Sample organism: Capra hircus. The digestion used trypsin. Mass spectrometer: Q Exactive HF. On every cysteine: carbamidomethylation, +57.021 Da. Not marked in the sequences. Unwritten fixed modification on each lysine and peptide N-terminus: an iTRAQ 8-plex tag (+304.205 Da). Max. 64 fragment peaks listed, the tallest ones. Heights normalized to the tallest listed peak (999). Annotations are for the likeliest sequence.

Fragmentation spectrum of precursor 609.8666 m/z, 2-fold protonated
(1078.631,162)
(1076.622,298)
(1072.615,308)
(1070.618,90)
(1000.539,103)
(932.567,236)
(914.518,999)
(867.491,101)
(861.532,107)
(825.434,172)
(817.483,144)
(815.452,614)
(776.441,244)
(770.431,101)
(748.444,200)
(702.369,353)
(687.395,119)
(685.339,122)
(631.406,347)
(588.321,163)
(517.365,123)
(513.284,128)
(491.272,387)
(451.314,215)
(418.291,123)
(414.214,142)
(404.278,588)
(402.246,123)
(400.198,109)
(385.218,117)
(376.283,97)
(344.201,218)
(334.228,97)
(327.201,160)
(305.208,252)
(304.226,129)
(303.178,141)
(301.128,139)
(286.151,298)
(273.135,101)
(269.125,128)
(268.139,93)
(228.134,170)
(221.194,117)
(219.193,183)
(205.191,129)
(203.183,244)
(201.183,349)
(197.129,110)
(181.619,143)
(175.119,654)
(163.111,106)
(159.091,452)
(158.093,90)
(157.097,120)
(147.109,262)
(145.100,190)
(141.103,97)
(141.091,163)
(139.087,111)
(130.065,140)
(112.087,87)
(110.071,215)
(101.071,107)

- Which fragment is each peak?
  175.119: y1 +R; 303.178: y2 +Q; 402.246: y3 +V; 588.321: y4 +W; 702.369: y5 +N; 815.452: y6 +I; 404.278: b1 +V; 517.365: b2 +I; 631.406: b3 +N; 817.483: b4 +W; 158.093: y1-NH3; 286.151: y2-NH3; 385.218: y3-NH3; 685.339: y5-NH3; 376.283: a1; 400.198: int. NWV; 414.214: int. INW; 513.284: int. INWV; 101.071: immonium Q; 112.087: immonium R-NH3; 159.091: immonium W

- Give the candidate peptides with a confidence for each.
  1. VINWVQR (near certain)

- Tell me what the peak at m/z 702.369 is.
  The ion at m/z 702.369 is y5, corresponding to the last 5 residues (NWVQR), charge 1+.